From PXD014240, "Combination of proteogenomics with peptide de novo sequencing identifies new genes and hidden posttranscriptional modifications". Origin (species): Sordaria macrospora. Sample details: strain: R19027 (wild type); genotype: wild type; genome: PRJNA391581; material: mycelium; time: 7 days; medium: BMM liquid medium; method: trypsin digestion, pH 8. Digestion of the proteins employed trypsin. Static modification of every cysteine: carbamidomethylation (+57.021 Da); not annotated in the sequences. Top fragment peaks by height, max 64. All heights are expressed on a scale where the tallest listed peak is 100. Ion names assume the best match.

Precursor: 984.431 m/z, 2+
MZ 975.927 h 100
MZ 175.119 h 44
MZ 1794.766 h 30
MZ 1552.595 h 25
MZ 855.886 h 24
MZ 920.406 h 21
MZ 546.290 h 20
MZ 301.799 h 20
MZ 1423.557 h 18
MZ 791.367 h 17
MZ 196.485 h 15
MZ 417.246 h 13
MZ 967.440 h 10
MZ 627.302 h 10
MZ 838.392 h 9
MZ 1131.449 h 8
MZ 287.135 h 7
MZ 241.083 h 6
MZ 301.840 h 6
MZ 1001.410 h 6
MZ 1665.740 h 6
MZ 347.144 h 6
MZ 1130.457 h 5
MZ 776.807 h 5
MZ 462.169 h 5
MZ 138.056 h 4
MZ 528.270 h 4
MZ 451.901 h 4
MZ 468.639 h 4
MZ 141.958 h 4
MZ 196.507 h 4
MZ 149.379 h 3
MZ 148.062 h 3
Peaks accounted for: y1 +R (175.119), y3 +IE (417.246), y4 +E (546.290), y6 +YE (838.392), y7 +E (967.440), b8 (1001.410), b9 +E (1130.457), y2-17 (287.135), b2-18 (241.083), precursor-17^2 (975.927)
Proposed peptide: EEEQAEREEYEEIER 0.90
Molecular formula: C80H122N22O36
Calculated mass: 1966.8392 Da
Matched intensity: 48%
Backbone bonds with an ion: 5 of 14
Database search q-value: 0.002
Protein: Uncharacterized protein (SMACR_03970, A0A8S8ZVY7)
Position in protein: 370-384
Taxon: Sordaria macrospora
Measured neutral mass: 1966.847 Da
Order taken from the database: E1-E8, Y10-E11, I13-E14